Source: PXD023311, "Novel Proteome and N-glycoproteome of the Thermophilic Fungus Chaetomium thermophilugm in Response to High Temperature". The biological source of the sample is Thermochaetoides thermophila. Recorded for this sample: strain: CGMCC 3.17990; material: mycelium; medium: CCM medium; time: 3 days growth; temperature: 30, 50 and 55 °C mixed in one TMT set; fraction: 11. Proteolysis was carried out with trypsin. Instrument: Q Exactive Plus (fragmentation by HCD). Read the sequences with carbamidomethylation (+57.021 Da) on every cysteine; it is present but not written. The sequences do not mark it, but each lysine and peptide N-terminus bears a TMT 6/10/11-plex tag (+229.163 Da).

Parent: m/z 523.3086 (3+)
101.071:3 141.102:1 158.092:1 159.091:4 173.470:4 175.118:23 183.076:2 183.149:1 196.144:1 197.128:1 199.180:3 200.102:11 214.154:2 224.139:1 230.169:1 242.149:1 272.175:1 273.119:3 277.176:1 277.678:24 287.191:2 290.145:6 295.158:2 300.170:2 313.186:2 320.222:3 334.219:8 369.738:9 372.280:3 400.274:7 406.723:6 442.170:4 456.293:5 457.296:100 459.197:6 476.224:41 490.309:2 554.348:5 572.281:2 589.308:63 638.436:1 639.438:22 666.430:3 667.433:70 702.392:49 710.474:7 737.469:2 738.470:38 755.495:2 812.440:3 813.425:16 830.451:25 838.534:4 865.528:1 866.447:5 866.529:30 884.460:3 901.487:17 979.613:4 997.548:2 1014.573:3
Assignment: GLGPLAQLIWDR
How sure: 0.99
Elemental formula: C70[13C]4H119N18[15N]O18
Monoisotopic mass: 1566.9085 Da
Precursor mass error: -2.9 ppm
Intensity explained: 87%
Bonds covered: 11 of 11
Organism: Chaetomium thermophilum
Precursor neutral mass: 1566.904 Da
Marked peaks:
y1: 175.118
y2: 290.145
y3: 476.224
y4: 589.308
y4^2+: 295.158
y5: 702.392
y6: 830.451
y7: 901.487
y8: 1014.573
b1: 287.191
b2: 400.274
b3: 457.296
b4: 554.348
b5: 667.433
b6: 738.470
b7: 866.529
b8: 979.613
y1-NH3: 158.092
y2-NH3: 273.119
y3-NH3: 459.197
y4-NH3: 572.281
y6-H2O: 812.440
y6-NH3: 813.425
y6-H2O^2+: 406.723
y7-NH3: 884.460
y8-NH3: 997.548
a2: 372.280
a5: 639.438
a6: 710.474
a7: 838.534
internal AQ: 200.102
internal QL-CO: 214.154
internal QL: 242.149
internal IW-CO: 272.175
internal IW: 300.170
internal LAQ: 313.186
imm Q: 101.071
imm W: 159.091
whole tag: 230.169